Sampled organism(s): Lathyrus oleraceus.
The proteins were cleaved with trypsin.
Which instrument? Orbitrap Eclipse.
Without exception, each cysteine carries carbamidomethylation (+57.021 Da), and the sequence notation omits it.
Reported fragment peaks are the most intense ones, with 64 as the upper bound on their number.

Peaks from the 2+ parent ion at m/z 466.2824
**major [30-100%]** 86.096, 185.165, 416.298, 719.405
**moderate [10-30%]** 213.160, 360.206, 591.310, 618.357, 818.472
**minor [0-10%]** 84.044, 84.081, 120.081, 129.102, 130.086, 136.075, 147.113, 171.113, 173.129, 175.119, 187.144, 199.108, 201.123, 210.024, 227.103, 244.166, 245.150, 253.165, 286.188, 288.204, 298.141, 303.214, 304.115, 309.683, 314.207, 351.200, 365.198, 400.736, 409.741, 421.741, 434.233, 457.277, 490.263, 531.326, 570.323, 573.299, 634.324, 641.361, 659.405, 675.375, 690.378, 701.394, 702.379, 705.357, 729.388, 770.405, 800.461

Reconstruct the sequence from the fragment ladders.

The precursor's neutral mass is 930.550 Da, given m/z 466.2824 and charge 2+.

y ions: C-terminus first, starting mass water plus a proton (19.018):
y1 147.113: +128.095 = K
y2 303.214: +156.101 = R
y3 416.298: +113.084 = L/I
y4 531.326: +115.028 = D
y5 618.357: +87.031 = S
y6 719.405: +101.048 = T
y7 818.472: +99.067 = V
From the last y ion up to MH+: 113.09 = L/I

The b ladder begins at 1.007 (a proton) and is read from the N-terminus:
b2 213.160: +212.153 = possibly L/I + V (order not shown)
b3 314.207: +101.047 = T

Spectrum assigned to IVTSDLRK (calc. 930.550 Da). The mass differences alone cannot distinguish L from I.

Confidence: 99%
Peaks accounted for: y1 +K at 147.11, y2 +R at 303.21, y3 +L at 416.30, y4 +D at 531.33, y5 +S at 618.36, y5++ at 309.68, y6 +T at 719.41, y6++ at 360.21, y7 +V at 818.47, y7++ at 409.74, b2 +IV at 213.16, b3 +T at 314.21, y1-H2O at 129.10, y1-NH3 at 130.09, y2-NH3 at 286.19, y6-H2O at 701.39, y6-NH3 at 702.38, y6-H2O++ at 351.20, y7-H2O at 800.46, y7-H2O++ at 400.74, a2 at 185.17, p-H2O++ at 457.28, internal-VT-CO at 173.13, internal-VT at 201.12, internal-TSD at 304.12, immonium K-NH3 at 84.08, immonium L/I at 86.10